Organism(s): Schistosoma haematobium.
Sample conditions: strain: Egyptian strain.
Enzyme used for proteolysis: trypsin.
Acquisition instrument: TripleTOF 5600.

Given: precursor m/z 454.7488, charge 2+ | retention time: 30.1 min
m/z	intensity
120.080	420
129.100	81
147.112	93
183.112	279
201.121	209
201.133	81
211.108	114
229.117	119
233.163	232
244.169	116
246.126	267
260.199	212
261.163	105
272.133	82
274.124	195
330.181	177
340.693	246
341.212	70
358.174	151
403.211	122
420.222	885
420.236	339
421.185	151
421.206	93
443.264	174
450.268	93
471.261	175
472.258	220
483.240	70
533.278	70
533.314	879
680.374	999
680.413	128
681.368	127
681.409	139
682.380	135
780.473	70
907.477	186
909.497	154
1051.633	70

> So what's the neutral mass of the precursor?
907.483 Da, calculated as (m/z − 1.00728) × 2.

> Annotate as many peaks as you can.
imm F	120.080
y1-18	129.100
y1	147.112
a2	201.121
b2-18	211.108
b2	229.117
y2	260.199
y5^2	340.693
b3-18	358.174
y3	420.222
FIC[+57.0215] internal	421.185
b4-18	471.261
y4	533.314
y5	680.374

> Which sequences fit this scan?
EVFIC[+57.0215]IK
P(correct): 98%
Alternatives: none close